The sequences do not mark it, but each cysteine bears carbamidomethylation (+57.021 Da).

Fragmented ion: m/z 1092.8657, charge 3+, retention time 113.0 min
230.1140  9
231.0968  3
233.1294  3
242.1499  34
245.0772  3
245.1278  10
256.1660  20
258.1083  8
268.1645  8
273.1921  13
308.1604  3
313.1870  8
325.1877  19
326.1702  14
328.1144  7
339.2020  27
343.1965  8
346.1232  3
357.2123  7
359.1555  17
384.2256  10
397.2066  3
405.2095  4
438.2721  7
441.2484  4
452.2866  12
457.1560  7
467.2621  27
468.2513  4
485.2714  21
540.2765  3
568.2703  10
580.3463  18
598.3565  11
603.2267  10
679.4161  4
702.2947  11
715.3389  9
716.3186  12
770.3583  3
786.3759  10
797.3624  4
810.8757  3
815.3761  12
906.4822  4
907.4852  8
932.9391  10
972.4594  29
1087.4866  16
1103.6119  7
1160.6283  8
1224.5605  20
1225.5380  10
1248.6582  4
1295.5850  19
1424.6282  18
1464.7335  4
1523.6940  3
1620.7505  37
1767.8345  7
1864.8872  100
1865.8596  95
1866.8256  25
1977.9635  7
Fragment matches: 405.2095 = y3+, 568.2703 = y4+, 715.3389 = y5+, 786.3759 = y6+, 972.4594 = y7+, 1087.4866 = y8+, 1295.5850 = y10+, 1424.6282 = y11+, 1523.6940 = y12+, 1620.7505 = y13+, 810.8757 = y13++, 1767.8345 = y14+, 1864.8872 = y15+, 932.9391 = y15++, 1977.9635 = y16+, 256.1660 = b3+, 384.2256 = b4+, 485.2714 = b5+, 598.3565 = b6+, 467.2621 = b5-H2O+, 468.2513 = b5-NH3+, 580.3463 = b6-H2O+, 679.4161 = b7-H2O+, 230.1140 = int. QT, 231.0968 = int. ET, 242.1499 = int. LQ, 245.0772 = int. DE, 245.1278 = int. PF, 258.1083 = int. EQ, 308.1604 = int. PVE-H2O, 313.1870 = int. ALQ, 325.1877 = int. LQT-H2O, 326.1702 = int. PVE, 328.1144 = int. DET-H2O, 339.2020 = int. QIP, 343.1965 = int. LQT, 346.1232 = int. DET, 359.1555 = int. TEQ, 397.2066 = int. PVEA, 441.2484 = int. PFPV
Candidate sequences:
1. AALQTIVDETEQIPFPVEAHDWAFYTER, probability 0.99
PTMs: none; Chemical formula: C150H218N36O47; Monoisotopic mass: 3275.5775 Da; Cleavages seen: 17 of 27; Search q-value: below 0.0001; Observed mass: 3275.575 Da; Order not fixed by the main ion series: A1-L3, V7-Q12, A19-H20, T26-R28

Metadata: In terms of species, the sample is from Microbacterium sp. Recorded for this sample: strain: HG3. Proteolysis: trypsin. Spectrometer: Q Exactive HF.